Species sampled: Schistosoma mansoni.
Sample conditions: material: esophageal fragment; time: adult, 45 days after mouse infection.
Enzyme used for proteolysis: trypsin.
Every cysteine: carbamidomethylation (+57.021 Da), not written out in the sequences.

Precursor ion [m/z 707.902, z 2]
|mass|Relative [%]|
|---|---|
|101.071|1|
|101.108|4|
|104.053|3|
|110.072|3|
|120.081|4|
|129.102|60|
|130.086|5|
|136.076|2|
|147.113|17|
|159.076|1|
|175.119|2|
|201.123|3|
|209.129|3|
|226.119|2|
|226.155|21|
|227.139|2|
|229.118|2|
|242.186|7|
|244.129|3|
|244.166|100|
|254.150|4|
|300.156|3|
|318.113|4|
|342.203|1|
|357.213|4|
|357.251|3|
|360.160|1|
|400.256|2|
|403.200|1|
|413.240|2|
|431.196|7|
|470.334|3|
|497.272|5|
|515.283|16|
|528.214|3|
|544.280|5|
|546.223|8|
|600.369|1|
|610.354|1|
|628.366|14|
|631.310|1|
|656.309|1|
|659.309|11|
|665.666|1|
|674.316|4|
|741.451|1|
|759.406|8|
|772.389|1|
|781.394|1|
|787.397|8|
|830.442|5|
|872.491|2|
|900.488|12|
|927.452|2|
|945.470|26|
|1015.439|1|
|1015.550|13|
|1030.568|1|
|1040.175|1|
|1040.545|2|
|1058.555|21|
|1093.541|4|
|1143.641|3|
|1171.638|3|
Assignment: KDDKSSQIGVLPK (90%)
Modified residues: none
Elemental formula: C61H107N17O21
Theoretical neutral mass: 1413.7827 Da
Explained intensity: 53%
Cleavages seen: 4 of 12
Protein match: DNA polymerase (A0A5K4F2D0)
Stretches of unproven order: K1-D2, D3-V10
Peak identities: 244.166 [y2+], 129.102 [y1-H2O+], 1058.555 [b10+], 226.155 [y2-H2O+], 147.113 [y1+], 130.086 [y1-NH3+], 101.108 [a1+], 1143.641 [a11+], 244.129 [b2+], 357.251 [y3+], 1171.638 [b11+], 227.139 [y2-NH3+], 1040.545 [b10-H2O+], 226.119 [b2-H2O+], 101.071 [imm. Q]